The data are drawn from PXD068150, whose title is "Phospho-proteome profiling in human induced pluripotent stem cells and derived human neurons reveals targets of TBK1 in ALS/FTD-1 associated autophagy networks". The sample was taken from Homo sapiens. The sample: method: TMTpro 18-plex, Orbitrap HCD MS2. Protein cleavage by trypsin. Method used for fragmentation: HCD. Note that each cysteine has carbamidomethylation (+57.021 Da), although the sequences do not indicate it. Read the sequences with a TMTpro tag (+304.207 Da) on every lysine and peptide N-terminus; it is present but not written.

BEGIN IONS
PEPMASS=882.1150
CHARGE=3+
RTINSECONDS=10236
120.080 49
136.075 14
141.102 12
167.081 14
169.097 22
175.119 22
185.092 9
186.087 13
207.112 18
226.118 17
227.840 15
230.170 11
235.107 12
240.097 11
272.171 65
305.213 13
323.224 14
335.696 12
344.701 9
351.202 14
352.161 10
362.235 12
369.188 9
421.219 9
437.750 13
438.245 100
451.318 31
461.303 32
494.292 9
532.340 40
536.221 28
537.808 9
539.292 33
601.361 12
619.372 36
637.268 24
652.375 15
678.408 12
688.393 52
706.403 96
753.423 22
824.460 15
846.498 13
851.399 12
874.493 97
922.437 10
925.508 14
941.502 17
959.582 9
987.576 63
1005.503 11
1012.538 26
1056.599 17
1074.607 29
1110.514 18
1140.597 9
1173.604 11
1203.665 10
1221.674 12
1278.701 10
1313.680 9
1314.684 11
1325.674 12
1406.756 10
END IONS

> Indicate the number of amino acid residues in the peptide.
The peptide has 23 residues.

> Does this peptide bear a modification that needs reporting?
Yes. On the peptide: phosphorylation on S21.

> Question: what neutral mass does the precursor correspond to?
Evaluating 3 × (m/z − 1.00728) gives 2643.323 Da.

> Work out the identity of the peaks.
y1 +R 175.119 | y2 +P 272.171 | y4 +PS[+79.9663] 536.221 | y5 +T 637.268 | y7 +TL 851.399 | y8 +A 922.437 | y10 +ST 1110.514 | b1 +G 362.235 | b2 +V 461.303 | b3 +A 532.340 | b4 +S 619.372 | b5 +S 706.403 | b7 +PA 874.493 | b8 +I 987.576 | b9 +S 1074.607 | b10 +F 1221.674 | b11 +G 1278.701 | b12 +Q 1406.756 | y4-H3PO4 438.245 | y5-H3PO4 539.292 | y6-H3PO4 652.375 | y7-H3PO4 753.423 | y8-H3PO4 824.460 | y9-H3PO4 925.508 | y10-H3PO4 1012.538 | y11-H3PO4 1140.597 | y13-H3PO4 1325.674 | b4-H2O 601.361 | b5-H2O 688.393 | b9-H2O 1056.599 | b10-H2O 1203.665 | a5 678.408 | a7 846.498 | a8 959.582 | PA-CO internal 141.102 | SP-H2O internal 167.081 | PA internal 169.097 | SP internal 185.092 | GQ internal 186.087 | SF-CO internal 207.112 | SF internal 235.107 | F immonium 120.080 | tag ion 305.213

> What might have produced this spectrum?
GVASSPAISFGQQSTATLTPS[+79.9663]PR - 0.99

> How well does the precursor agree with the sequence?
m/z calculated: 882.1149. Resulting error: +0.1 ppm.

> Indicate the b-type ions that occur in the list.
b1, b2, b3, b4, b5, b7, b8, b9, b10, b11 and b12.

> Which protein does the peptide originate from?
Roundabout homolog 2 (ROBO2, Q9HCK4), residues 1136 to 1158.